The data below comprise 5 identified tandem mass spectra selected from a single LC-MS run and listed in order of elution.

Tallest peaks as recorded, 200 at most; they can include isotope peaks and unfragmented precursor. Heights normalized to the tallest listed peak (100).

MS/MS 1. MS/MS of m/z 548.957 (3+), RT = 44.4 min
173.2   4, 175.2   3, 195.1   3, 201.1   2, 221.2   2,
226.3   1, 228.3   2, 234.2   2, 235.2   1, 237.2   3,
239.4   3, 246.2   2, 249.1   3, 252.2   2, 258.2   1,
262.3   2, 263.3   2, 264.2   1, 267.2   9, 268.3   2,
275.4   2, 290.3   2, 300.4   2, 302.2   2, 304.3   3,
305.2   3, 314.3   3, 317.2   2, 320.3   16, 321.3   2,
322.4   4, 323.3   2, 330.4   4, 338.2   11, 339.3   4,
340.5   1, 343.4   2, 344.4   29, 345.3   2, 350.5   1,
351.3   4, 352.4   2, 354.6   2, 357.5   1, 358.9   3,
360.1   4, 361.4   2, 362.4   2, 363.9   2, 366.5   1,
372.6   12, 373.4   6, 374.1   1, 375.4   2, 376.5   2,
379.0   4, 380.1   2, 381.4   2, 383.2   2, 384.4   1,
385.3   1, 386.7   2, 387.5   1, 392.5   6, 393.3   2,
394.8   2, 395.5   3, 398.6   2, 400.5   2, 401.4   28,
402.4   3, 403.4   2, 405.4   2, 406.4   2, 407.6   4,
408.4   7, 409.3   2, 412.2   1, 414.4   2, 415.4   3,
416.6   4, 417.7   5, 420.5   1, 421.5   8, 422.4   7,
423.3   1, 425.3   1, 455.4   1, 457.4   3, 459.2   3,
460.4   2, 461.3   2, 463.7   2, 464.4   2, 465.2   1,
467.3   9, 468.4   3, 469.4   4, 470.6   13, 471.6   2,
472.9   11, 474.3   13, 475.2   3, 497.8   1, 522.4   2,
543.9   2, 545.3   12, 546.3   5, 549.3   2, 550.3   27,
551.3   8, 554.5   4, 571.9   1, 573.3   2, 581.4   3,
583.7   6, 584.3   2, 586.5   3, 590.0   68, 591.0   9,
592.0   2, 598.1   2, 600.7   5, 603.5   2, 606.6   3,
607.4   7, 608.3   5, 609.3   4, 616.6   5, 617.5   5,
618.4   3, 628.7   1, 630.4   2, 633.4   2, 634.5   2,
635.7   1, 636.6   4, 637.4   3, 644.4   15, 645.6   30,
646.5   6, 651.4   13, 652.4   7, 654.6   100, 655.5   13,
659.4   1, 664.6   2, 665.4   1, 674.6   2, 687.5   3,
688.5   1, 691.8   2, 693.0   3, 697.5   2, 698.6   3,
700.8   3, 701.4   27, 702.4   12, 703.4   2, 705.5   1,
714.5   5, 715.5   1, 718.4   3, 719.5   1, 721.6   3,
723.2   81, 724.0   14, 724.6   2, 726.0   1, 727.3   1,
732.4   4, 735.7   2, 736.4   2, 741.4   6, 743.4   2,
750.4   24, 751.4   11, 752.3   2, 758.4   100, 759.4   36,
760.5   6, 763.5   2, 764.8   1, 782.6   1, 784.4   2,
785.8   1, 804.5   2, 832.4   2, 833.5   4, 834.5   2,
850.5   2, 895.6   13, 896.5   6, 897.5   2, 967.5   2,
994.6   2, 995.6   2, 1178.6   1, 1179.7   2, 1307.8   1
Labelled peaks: 173.2 -> a2, 175.2 -> y1, 201.1 -> b2, 246.2 -> y2, 320.3 -> b3-H2O, 338.2 -> b3, 467.3 -> b4, 468.4 -> b4 iso1, 472.9 -> b9(2+), 474.3 -> y4, 475.2 -> y4 iso1, 545.3 -> y5, 546.3 -> y5 iso1, 590.0 -> y12(2+), 644.4 -> y6, 645.6 -> y13-H2O(2+), 651.4 -> b6, 652.4 -> b6 iso1, 654.6 -> y13(2+), 701.4 -> y7, 702.4 -> y7 iso1, 723.2 -> y14(2+), 732.4 -> b7-H2O, 750.4 -> b7, 751.4 -> b7 iso1, 758.4 -> y8, 759.4 -> y8 iso1, 895.6 -> y9, 896.5 -> y9 iso1, 994.6 -> y10
Shortlist:
#1 SLHEALVHGGVANNAR	99%
Formula: C69H113N25O22 | Bonds covered: 12 of 15 | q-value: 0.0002

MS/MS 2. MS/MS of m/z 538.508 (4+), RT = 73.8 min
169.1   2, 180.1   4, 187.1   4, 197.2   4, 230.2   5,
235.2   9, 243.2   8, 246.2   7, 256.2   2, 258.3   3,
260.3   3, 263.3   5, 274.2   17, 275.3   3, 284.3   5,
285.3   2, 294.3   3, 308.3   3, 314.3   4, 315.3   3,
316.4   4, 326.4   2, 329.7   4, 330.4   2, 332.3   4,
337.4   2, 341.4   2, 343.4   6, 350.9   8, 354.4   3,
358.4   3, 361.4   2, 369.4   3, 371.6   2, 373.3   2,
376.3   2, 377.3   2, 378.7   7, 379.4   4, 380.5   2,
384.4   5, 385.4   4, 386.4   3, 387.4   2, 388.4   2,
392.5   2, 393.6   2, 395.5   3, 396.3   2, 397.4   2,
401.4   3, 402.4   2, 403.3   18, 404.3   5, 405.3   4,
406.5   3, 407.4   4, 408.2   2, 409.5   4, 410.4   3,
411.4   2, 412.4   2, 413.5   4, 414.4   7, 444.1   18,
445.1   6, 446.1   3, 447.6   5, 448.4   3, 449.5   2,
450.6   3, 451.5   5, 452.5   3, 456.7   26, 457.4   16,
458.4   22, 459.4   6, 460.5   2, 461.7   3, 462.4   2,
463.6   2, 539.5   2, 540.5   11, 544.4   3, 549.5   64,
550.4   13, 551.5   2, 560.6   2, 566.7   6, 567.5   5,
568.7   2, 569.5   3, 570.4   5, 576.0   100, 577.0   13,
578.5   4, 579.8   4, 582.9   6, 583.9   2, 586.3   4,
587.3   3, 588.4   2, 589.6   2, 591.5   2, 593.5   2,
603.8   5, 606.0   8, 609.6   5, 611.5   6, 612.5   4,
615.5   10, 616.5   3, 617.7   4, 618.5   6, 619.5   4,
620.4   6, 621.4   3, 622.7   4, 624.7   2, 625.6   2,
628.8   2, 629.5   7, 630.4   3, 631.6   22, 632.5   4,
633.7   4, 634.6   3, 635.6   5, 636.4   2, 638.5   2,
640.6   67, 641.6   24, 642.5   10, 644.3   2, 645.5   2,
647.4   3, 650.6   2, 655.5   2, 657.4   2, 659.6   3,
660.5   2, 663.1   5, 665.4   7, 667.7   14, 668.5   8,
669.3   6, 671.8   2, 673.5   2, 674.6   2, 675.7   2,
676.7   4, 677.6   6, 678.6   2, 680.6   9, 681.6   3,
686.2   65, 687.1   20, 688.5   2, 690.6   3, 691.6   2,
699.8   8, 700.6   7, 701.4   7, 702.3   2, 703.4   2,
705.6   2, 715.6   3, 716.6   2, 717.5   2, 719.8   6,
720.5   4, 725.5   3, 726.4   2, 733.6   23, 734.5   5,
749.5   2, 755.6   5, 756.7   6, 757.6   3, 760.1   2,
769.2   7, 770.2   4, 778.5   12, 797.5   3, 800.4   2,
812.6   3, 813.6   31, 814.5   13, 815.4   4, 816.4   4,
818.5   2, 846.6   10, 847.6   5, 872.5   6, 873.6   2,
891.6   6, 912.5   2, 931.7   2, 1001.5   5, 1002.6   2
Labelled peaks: 274.2 -> y2, 350.9 -> y6(2+), 444.1 -> y8(2+), 458.4 -> y4, 459.4 -> y4 iso1, 576.0 -> y10(2+), 615.5 -> y16(3+) or b5, 631.6 -> y11-H2O(2+), 640.6 -> y11(2+), 668.5 -> b6-H2O, 686.2 -> b6, 687.1 -> b6 iso1, 733.6 -> y12(2+), 1001.5 -> b8
Shortlist:
#1 FC[+57.0215]HVAAWEYTGENKPSVR	99%
Formula: C96H139N27O28S | Bonds covered: 7 of 17 | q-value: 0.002

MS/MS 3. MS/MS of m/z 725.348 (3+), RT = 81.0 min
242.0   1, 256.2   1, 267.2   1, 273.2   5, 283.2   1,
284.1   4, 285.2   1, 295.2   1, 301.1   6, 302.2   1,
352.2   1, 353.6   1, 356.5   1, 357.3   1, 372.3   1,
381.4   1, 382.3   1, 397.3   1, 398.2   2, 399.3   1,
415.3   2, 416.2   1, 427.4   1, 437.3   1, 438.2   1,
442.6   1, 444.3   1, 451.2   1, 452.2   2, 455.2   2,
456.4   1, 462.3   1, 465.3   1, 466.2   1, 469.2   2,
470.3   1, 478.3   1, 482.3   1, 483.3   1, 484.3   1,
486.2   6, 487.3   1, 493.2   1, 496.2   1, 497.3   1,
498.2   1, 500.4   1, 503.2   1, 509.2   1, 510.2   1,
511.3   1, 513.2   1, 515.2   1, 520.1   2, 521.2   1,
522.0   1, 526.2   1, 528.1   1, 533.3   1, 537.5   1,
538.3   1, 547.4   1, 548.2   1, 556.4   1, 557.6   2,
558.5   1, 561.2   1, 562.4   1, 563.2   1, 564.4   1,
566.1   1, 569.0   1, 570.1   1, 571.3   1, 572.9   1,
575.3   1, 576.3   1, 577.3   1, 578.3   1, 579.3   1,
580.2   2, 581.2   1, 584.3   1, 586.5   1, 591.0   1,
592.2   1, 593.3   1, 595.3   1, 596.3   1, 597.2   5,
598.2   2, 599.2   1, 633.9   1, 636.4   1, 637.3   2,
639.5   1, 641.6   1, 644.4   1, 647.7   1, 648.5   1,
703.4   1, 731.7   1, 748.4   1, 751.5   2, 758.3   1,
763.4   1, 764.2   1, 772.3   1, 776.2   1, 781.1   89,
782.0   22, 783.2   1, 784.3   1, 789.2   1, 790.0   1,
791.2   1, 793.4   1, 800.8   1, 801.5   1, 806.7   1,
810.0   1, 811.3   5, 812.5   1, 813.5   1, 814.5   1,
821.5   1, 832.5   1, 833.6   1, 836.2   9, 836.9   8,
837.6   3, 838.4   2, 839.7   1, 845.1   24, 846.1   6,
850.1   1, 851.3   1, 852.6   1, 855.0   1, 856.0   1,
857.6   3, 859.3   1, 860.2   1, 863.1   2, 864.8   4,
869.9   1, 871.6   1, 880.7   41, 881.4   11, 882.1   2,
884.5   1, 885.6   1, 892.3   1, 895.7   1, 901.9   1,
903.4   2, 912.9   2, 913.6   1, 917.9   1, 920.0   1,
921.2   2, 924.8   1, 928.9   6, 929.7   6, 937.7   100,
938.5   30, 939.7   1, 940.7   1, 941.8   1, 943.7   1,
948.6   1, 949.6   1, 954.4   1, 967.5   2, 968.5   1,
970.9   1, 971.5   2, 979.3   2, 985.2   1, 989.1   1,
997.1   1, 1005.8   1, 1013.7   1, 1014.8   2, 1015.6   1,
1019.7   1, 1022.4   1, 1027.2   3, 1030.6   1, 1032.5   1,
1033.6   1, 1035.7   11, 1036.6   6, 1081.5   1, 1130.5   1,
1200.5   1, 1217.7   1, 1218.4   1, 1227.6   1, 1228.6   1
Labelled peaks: 273.2 -> a2, 284.1 -> b2-NH3, 301.1 -> b2, 398.2 -> b3-NH3, 399.3 -> b3-NH3 iso1, 469.2 -> b4-NH3, 470.3 -> b4-NH3 iso1, 486.2 -> b4, 487.3 -> b4 iso1, 597.2 -> b5-NH3, 598.2 -> b5-NH3 iso1, 781.1 -> y15(2+), 836.2 -> y16-H2O(2+) or y16-NH3(2+), 845.1 -> y16(2+), 880.7 -> y17(2+), 937.7 -> y18(2+)
Shortlist:
#1 NWNAQPVFGGAEAEPSRSEK	90%
Formula: C94H140N28O32 | Bonds covered: 4 of 19 | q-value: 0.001

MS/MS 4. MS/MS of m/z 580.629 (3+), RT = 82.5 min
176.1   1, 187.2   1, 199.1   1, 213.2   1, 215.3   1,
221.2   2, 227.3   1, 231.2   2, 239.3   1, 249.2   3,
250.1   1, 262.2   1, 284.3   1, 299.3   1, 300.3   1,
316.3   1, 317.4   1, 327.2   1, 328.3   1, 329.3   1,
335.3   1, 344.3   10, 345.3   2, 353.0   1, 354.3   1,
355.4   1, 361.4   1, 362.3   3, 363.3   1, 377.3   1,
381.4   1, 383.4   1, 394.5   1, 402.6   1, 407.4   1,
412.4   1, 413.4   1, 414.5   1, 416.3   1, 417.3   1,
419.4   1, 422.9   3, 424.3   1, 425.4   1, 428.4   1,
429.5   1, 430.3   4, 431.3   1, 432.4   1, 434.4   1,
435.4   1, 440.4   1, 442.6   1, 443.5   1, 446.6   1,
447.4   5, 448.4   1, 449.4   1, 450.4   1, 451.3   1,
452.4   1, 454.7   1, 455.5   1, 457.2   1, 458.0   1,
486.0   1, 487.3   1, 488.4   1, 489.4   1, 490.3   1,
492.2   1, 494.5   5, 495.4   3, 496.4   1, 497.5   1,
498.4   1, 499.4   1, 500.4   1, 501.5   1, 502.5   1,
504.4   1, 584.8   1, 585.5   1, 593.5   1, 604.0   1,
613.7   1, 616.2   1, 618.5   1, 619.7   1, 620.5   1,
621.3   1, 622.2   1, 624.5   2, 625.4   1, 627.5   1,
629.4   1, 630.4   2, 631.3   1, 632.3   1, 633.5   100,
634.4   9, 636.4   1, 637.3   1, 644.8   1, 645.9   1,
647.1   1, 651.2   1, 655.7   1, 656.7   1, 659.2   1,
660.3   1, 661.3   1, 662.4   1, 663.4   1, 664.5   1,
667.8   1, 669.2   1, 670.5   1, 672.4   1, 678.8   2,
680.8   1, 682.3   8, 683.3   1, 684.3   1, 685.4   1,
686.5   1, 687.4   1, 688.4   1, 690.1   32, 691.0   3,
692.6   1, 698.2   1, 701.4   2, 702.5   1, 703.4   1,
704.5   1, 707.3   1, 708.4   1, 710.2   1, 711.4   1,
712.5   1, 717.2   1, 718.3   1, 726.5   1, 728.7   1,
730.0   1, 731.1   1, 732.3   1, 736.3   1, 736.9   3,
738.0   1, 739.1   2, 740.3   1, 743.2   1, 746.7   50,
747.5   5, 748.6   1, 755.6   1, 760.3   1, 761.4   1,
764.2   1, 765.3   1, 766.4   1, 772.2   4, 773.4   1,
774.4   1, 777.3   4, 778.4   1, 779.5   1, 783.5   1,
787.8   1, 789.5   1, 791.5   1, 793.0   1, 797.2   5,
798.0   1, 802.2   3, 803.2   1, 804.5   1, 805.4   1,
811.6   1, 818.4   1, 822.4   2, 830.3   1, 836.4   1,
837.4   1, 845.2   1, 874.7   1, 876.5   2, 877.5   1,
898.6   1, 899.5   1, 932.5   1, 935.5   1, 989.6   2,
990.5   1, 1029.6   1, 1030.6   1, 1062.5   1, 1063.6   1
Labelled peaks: 221.2 -> a2, 249.2 -> b2, 344.3 -> b3-H2O, 362.3 -> b3, 363.3 -> b3 iso1, 430.3 -> y4, 431.3 -> y4 iso1, 447.4 -> a4, 633.5 -> y13(2+), 690.1 -> y14(2+), 701.4 -> y7, 702.5 -> y7 iso1, 746.7 -> y15(2+), 797.2 -> y16(2+)
Shortlist:
#1 FTIIPDSGHAAAEPGTR	99%
Formula: C76H118N22O25 | Bonds covered: 6 of 16 | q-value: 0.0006

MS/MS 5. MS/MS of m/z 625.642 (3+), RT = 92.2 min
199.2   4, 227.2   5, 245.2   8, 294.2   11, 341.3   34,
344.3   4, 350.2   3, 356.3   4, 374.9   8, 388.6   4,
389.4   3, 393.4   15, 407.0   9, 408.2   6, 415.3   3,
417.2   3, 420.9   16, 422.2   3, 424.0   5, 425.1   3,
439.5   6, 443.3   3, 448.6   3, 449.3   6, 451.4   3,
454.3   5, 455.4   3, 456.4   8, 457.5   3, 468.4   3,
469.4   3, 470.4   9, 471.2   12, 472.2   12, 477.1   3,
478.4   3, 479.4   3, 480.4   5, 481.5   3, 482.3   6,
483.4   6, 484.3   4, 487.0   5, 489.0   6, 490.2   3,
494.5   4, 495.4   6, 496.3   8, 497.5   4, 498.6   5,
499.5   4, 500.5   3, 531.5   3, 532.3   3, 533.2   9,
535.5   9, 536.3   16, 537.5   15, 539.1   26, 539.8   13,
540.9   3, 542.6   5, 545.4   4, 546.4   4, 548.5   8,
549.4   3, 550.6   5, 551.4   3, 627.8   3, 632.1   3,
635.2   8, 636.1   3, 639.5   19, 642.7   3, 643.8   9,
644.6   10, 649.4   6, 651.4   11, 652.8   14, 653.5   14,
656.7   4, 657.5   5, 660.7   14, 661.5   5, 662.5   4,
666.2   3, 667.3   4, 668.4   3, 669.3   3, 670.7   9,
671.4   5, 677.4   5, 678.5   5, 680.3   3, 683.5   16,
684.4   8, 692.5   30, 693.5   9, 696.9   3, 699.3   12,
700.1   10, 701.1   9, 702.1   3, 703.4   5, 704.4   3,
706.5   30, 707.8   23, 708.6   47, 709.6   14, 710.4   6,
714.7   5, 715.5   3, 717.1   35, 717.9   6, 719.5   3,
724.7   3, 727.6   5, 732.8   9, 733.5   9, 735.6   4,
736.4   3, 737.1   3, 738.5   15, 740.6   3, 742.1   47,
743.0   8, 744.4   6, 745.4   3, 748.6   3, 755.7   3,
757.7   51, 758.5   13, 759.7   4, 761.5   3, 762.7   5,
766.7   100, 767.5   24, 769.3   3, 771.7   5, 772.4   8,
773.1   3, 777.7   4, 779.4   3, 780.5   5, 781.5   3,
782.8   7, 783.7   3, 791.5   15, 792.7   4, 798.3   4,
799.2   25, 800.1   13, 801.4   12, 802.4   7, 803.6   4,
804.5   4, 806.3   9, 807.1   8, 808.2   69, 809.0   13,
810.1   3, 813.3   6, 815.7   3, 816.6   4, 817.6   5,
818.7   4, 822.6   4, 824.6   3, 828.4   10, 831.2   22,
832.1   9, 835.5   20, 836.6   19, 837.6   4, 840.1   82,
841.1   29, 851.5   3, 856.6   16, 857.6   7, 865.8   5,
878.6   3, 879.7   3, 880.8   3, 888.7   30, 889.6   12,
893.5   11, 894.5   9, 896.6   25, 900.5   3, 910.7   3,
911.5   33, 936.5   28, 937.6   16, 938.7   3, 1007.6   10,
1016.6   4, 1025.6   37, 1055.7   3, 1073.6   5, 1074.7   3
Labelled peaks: 294.2 -> y2, 344.3 -> b3, 393.4 -> y3, 443.3 -> b4, 470.4 -> b8(2+), 652.8 -> y11(2+), 706.5 -> y6, 717.1 -> y12(2+), 742.1 -> b13(2+), 766.7 -> y13(2+), 791.5 -> b14(2+), 835.5 -> y7, 840.1 -> y14(2+), 888.7 -> y15(2+), 936.5 -> y8, 937.6 -> y8 iso1, 1073.6 -> y9, 1074.7 -> y9 iso1
Shortlist:
#1 VPM[+15.9949]VQC[+57.0215]AHTEALEVFK	99%
Formula: C82H131N21O25S2 | Bonds covered: 11 of 15 | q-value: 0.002

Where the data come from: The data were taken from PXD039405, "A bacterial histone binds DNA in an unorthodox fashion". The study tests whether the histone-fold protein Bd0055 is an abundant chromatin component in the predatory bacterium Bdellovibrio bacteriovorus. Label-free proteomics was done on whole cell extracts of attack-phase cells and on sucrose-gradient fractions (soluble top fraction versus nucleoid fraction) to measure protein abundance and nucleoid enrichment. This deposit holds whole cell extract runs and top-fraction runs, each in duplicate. Sample details: organism: Bdellovibrio bacteriovorus; material: cells; extract: sucrose gradient top fraction (soluble cytosolic proteins); method: LTQ Orbitrap Velos, CID, 120 min stepped gradient. Proteins were cut into peptides with trypsin. These are CID spectra. Fragment tolerance: 0.5 m/z.